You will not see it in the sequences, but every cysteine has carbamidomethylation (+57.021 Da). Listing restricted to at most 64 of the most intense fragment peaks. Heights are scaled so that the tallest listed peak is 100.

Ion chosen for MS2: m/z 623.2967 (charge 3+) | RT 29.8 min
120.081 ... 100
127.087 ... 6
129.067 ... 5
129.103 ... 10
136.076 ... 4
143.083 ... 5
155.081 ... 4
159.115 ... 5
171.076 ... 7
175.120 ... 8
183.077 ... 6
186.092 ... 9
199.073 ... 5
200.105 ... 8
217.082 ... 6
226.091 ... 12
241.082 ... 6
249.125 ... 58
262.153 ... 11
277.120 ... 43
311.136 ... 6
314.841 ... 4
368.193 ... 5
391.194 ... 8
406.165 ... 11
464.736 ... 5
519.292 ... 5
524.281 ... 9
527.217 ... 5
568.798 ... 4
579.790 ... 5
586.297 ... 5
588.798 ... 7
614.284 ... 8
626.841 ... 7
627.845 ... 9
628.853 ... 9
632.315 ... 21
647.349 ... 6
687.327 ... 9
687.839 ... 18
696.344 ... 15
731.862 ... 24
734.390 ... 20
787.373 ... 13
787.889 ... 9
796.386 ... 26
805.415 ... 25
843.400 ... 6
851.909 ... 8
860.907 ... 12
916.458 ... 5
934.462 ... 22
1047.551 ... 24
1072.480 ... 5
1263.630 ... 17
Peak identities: immonium F = 120.081; y(1) = 175.120; internal-SE-H2O = 199.073; internal-AQ = 200.105; internal-SE = 217.082; a(2) = 249.125; y(2) = 262.153; b(2) = 277.120; y(3) = 391.194; b(3) = 406.165; y(4) = 519.292; y(9)^2+ = 524.281; y(10)-H2O^2+ = 579.790; y(10)^2+ = 588.798; y(11)^2+ = 632.315; y(5) = 647.349; y(12)-NH3^2+ = 687.839; y(12)^2+ = 696.344; y(13)^2+ = 731.862; y(6) = 734.390; y(14)-H2O^2+ = 787.373; y(14)^2+ = 796.386; y(7) = 805.415; y(15)-H2O^2+ = 851.909; y(15)^2+ = 860.907; y(8)-H2O = 916.458; y(8) = 934.462; y(9) = 1047.551; y(11) = 1263.630
Best candidate: FEEAQSELEASQKESR
Probability: 99%
Other possibilities: none found
Modified residues: none
Elemental formula: C77H122N22O32
Precursor mass error: +4.7 ppm
Share of listed intensity explained: 76%
Cleavages seen: 15 of 15
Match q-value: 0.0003
Neutral mass: 1866.868 Da

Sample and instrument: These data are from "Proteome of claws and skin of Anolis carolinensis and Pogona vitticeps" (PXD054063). Species in the dataset: Anolis carolinensis and Pogona vitticeps. Recorded for this sample: material: back skin. Proteins were digested with trypsin. MS instrument: Orbitrap Exploris 480 | fragmentation: HCD.